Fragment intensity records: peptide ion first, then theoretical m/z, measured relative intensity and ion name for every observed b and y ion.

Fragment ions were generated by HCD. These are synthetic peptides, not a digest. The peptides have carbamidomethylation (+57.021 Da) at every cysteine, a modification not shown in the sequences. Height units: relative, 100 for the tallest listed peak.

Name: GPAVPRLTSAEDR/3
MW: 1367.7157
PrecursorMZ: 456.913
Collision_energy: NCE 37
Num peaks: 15
155.081 63 b2
175.119 100 y1
226.119 41 b3
289.132 2 y5²⁺
290.146 23 y2
419.188 3 y3
474.249 4 y8²⁺
490.226 4 y4
522.775 92 y9²⁺
572.309 42 y10²⁺
577.258 10 y5
607.828 97 y11²⁺
656.354 2 y12²⁺
678.305 17 y6
791.389 21 y7

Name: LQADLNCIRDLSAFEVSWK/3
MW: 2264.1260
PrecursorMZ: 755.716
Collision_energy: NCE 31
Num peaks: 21
147.113 8 y1
242.150 53 b2
313.187 7 b3
333.192 17 y2
420.224 22 y3
428.214 4 b4
519.293 10 y4
648.335 5 y5
669.346 5 y11²⁺
725.888 3 y12²⁺
795.404 6 y6
805.903 6 y13²⁺
862.925 14 y14²⁺
866.441 5 y7
919.467 22 y15²⁺
953.473 7 y8
976.980 23 y16²⁺
1012.499 100 y17²⁺
1066.557 3 y9
1076.528 8 y18²⁺
1181.584 1 y10

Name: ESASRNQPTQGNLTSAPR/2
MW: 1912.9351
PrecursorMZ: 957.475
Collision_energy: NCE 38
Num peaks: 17
175.119 26 y1
272.172 58 y2
343.209 16 y3
430.241 16 y4
644.373 16 y6
645.295 16 b6
773.354 37 b7
815.437 26 y8
892.954 47 y17²⁺
1044.543 16 y10
1099.513 11 b10
1141.596 100 y11
1269.655 21 y12
1270.577 21 b12
1383.698 53 y13
1571.741 11 b15
1642.778 11 b16

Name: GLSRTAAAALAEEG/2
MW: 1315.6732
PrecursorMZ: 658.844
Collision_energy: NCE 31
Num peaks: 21
171.113 1 b2
205.082 18 y2
334.124 11 y3
364.706 7 b8²⁺
400.225 42 b9²⁺
405.162 8 y4
414.246 3 b4
456.767 51 b10²⁺
492.285 21 b11²⁺
515.294 2 b5
518.246 3 y5
556.807 4 b12²⁺
586.331 6 b6
589.283 1 y6
657.368 13 b7
728.405 27 b8
799.442 100 b9
912.526 75 b10
983.563 54 b11
1112.606 42 b12
1146.575 1 y12

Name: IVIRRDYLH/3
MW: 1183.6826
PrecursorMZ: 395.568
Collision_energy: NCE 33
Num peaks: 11
156.077 100 y1
213.160 5 b2
269.161 4 y2
319.727 3 b5²⁺
377.240 71 b6²⁺
432.224 2 y3
458.772 23 b7²⁺
486.772 4 y7²⁺
515.314 8 b8²⁺
536.307 16 y8²⁺
916.536 2 b7

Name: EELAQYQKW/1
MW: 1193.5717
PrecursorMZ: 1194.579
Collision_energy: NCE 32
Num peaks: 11
259.092 86 b2
333.192 100 y2
372.177 72 b3
443.214 75 b4
461.251 50 y3
571.272 84 b5
624.314 71 y4
734.336 65 b6
752.373 36 y5
823.410 20 y6
936.494 26 y7

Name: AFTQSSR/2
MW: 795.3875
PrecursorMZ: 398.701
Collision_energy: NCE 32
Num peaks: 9
175.119 15 y1
219.113 17 b2
239.124 1 y4²⁺
262.151 5 y2
320.160 3 b3
349.183 33 y3
477.242 31 y4
578.289 100 y5
725.358 7 y6

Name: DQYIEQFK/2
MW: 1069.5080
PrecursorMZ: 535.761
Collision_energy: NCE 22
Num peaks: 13
147.113 4 y1
244.093 84 b2
294.181 6 y2
407.156 22 b3
414.219 3 y6²⁺
422.240 6 y3
478.248 2 y7²⁺
520.240 5 b4
551.282 32 y4
649.283 2 b5
664.366 41 y5
827.430 100 y6
924.410 2 b7